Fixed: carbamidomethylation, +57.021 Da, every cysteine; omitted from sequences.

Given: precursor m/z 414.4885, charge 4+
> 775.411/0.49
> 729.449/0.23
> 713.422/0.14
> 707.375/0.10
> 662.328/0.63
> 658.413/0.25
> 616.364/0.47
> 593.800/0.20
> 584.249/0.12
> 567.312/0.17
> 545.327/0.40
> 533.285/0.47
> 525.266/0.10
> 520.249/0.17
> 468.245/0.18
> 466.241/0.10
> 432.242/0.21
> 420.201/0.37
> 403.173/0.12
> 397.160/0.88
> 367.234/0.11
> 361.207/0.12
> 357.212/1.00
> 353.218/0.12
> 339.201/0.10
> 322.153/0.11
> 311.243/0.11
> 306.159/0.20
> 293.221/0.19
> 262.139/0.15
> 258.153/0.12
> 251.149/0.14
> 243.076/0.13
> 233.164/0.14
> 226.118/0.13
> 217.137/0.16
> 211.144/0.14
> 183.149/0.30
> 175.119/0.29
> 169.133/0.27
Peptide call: LKPLQGDKLELNMR, 99%
Modified residues: none
Molecular formula: C72H127N21O21S
Calculated mass: 1653.9236 Da
Precursor error: +0.8 ppm
Matched intensity: 41%
Bonds covered: 7 of 13
Observed mass: 1653.925 Da
Peak annotations:
| m/z | ion |
|---|---|
| 175.119 | y1 |
| 306.159 | y2 |
| 420.201 | y3 |
| 533.285 | y4 |
| 662.328 | y5 |
| 775.411 | y6 |
| 707.375 | y12(2+) |
| 403.173 | y3-NH3 |
| 593.800 | y10-NH3(2+) |
| 311.243 | a3 |
| 339.201 | internal-PLQ |
| 357.212 | internal-DKL |

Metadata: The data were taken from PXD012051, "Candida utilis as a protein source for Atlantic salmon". Sample from Salmo salar. Proteolysis was carried out with trypsin. The mass spectrometer was Q Exactive.